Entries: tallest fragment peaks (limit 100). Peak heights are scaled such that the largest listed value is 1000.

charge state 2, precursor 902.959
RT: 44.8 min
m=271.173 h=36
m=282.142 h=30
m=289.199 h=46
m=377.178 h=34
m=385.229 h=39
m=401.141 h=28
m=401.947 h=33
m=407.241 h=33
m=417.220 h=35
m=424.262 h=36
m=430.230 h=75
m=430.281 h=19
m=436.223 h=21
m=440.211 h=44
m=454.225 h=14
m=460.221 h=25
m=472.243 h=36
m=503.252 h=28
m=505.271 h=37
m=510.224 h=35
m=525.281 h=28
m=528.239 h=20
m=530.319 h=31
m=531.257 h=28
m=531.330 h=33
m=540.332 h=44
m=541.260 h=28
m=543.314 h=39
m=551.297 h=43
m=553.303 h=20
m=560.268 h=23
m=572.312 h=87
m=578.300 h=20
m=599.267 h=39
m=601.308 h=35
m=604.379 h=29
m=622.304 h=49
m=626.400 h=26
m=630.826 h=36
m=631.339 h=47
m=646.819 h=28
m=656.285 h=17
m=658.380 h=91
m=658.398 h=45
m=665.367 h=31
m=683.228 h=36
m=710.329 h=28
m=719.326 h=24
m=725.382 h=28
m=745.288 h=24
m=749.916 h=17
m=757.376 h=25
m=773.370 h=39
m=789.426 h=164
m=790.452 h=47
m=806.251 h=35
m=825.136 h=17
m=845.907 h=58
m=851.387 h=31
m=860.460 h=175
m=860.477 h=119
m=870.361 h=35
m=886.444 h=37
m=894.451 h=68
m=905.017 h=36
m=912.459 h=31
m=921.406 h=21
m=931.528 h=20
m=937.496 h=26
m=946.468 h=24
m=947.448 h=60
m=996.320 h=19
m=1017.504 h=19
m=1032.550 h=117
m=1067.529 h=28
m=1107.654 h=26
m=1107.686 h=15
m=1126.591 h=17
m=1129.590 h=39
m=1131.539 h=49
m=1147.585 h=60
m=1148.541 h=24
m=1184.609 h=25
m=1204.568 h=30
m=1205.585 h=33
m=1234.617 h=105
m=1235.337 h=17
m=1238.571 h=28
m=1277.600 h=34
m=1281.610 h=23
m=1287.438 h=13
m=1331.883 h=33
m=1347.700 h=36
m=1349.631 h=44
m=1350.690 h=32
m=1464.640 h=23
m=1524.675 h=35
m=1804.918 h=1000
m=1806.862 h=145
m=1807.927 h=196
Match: VGATELSDTAAMGAEILR - 99%
Modified residues: none | Calculated mass: 1803.9037 Da | Share of listed intensity explained: 40% | Cleavages seen: 9 of 17 | Neutral mass: 1803.903 Da
Identified fragments: 530.319 -> y4; 658.380 -> y6 +GA; 789.426 -> y7 +M; 860.460 -> y8 +A; 1032.550 -> y10 +TA; 1147.585 -> y11 +D; 1234.617 -> y12 +S; 1347.700 -> y13 +L; 773.370 -> b8; 1204.568 -> b13; 271.173 -> y2-NH3; 440.211 -> b5-H2O; 553.303 -> b6-H2O; 894.451 -> parent-NH3++; 1804.918 -> parent

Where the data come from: Organism of origin: Caulobacter vibrioides NA1000. Recorded for this sample: strain: NA1000; medium: PYE. Cleaved with trypsin. Instrument of acquisition: timsTOF Pro.